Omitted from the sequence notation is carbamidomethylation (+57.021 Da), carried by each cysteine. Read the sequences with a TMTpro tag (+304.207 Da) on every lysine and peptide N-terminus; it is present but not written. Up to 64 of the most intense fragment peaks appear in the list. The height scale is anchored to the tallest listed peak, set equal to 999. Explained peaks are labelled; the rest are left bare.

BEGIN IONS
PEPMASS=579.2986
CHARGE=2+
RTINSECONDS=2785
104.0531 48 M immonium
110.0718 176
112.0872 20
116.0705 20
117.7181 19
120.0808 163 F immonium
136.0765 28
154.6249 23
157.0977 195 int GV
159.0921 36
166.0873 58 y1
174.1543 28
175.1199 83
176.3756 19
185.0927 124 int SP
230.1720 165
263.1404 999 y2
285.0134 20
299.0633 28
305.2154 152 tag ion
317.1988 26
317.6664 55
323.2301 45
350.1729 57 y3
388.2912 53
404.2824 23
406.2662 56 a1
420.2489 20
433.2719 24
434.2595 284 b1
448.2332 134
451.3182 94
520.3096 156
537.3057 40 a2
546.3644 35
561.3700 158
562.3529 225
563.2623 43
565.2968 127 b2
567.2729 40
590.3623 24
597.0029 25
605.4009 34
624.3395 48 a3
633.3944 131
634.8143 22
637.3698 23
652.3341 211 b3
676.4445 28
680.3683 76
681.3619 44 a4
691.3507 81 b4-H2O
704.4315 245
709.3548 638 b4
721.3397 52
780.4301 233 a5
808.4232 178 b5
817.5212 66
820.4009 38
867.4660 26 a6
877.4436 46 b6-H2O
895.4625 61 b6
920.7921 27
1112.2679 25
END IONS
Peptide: EMSGVSPF
ID confidence: very high, 99%
Close rivals: none found
Modified residues: only the fixed ones
Formula: C45[13C]7H81N9[15N]2O16S
Calculated monoisotopic mass: 1156.5759 Da
Backbone bonds with an ion: 7 of 7
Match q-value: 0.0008
Protein: Mitochondrial uncoupling protein 4 (Slc25a27, Q9D6D0)
Organism: Mus musculus
Order not shown by the fragments: none

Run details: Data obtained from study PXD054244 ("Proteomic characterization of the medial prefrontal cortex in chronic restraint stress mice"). The sample was sourced from Mus musculus. Conditions of this sample: material: medial prefrontal cortex. Protease for the digest: trypsin. Data were collected on Orbitrap Fusion Lumos.